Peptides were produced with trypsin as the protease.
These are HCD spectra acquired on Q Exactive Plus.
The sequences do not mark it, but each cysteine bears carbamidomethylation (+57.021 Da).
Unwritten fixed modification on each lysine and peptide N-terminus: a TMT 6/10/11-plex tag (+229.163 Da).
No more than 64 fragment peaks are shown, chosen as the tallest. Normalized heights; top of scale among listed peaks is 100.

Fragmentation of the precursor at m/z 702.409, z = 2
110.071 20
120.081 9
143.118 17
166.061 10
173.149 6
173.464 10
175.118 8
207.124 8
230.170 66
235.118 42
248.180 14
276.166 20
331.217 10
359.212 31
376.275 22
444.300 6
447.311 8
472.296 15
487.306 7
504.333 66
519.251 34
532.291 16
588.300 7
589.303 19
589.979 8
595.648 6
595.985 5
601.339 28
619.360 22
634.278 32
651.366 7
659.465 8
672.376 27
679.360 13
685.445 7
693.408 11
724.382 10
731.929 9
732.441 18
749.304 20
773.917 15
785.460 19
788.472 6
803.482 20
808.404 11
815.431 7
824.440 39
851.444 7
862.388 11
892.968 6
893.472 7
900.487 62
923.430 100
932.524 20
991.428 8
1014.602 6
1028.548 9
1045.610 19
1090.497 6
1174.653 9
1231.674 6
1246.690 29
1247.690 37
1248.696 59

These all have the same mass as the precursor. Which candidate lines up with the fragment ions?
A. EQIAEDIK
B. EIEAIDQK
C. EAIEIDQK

B, peptide EIEAIDQK.

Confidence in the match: 99%
What each peak is:
376.275 → y1 +K
504.333 → y2 +Q
619.360 → y3 +D
732.441 → y4 +I
803.482 → y5 +A
932.524 → y6 +E
1045.610 → y7 +I
359.212 → b1 +E
472.296 → b2 +I
601.339 → b3 +E
672.376 → b4 +A
785.460 → b5 +I
900.487 → b6 +D
1028.548 → b7 +Q
487.306 → y2-NH3
331.217 → a1
444.300 → a2
693.408 → prec-H2O²⁺
230.170 → intact tag